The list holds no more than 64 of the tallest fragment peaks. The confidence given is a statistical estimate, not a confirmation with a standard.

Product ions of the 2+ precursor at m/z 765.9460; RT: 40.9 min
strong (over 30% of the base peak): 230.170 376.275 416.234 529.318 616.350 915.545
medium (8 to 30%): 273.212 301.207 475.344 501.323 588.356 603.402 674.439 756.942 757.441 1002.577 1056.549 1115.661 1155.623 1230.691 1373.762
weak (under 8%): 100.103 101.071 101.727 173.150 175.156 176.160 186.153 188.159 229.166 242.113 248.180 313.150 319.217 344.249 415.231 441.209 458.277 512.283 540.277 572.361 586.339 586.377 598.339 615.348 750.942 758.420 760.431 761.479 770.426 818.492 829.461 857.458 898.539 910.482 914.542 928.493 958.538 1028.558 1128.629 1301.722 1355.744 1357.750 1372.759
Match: [TMT6plex]-ADLSPGSAQVK[TMT6plex] - 99%
Calculated mass: 1529.8819 Da; Error: -2.9 ppm; Explained intensity: 83%; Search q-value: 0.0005; Source protein: Hemoglobin subunit alpha-B (LOC109201896, A0A669CYL7); Organism: Oreochromis niloticus; Neutral mass: 1529.877 Da; Cleavage: one end was not made by the enzyme; Stretches of unproven order: none
Matched peaks: 376.275 [y1]; 475.344 [y2]; 603.402 [y3]; 674.439 [y4]; 818.492 [y6]; 915.545 [y7]; 458.277 [y7++]; 1002.577 [y8]; 1115.661 [y9]; 1230.691 [y10]; 301.207 [b1]; 416.234 [b2]; 529.318 [b3]; 616.350 [b4]; 770.426 [b6]; 857.458 [b7]; 928.493 [b8]; 1056.549 [b9]; 1155.623 [b10]; 586.377 [y3-NH3]; 598.339 [b4-H2O]; 910.482 [b8-H2O]; 273.212 [a1]; 501.323 [a3]; 588.356 [a4]; 829.461 [a7]; 1028.558 [a9]; 756.942 [precursor-H2O++]; 757.441 [precursor-NH3++]; 242.113 [SPG internal]; 313.150 [PGSA internal]; 441.209 [PGSAQ internal]; 540.277 [PGSAQV internal]; 101.071 [Q immonium]; 230.170 [tag ion]

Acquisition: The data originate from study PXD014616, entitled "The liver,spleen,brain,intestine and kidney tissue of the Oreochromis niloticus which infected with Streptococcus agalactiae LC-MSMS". The sample was obtained from Oreochromis niloticus niloticus. Sample conditions: fraction: 10. Proteins were proteolysed with trypsin. For these measurements the instrument was Q Exactive and fragmentation was done by HCD.